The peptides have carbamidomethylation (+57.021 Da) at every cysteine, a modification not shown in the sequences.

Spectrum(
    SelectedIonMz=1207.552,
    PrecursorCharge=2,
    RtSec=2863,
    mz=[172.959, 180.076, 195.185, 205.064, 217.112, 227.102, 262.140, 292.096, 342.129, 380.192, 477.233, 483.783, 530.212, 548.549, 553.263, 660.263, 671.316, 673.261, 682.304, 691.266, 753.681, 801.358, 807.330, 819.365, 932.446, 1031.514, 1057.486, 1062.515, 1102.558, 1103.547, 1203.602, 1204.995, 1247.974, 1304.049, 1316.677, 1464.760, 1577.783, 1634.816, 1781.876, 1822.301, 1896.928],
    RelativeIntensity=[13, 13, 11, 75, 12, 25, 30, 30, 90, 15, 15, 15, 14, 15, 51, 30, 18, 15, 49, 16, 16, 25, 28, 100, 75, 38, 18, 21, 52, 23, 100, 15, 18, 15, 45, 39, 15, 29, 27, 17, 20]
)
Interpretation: M(+15.99)GSPEDFGNFITAVIHEGSFDK
Match probability: 99%
Runners-up: none found
Elemental formula: C107H156N26O36S; Explained intensity: 71%; Cleavages seen: 15 of 21; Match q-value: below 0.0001; Protein: L-glutamate gamma-semialdehyde dehydrogenase (Fjoh_1753, A5FJ30); Order taken from the database: M1-G2, P4-E5, N9-F10, G18-F20, D21-K22
Peak annotations: b2 (205.064); internal-PE (227.102); y2 (262.140); b3 (292.096); internal-PED (342.129); internal-IHE (380.192); y5 (553.263); internal-PEDFGN (660.263); y6 (682.304); y7-H2O (801.358); y7 (819.365); y8 (932.446); y9 (1031.514); y10 (1102.558); y11 (1203.602); y12 (1316.677); y14 (1577.783); y15 (1634.816); y16 (1781.876); y17 (1896.928)

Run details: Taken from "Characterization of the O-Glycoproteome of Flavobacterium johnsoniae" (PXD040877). The analysed material came from Flavobacterium johnsoniae UW101. Experimental condition: strain: UW101; extract: SDS-PAGE gel bands, trypsin digest. For digestion, trypsin was used. Measurements were performed with Orbitrap Fusion Lumos as the instrument.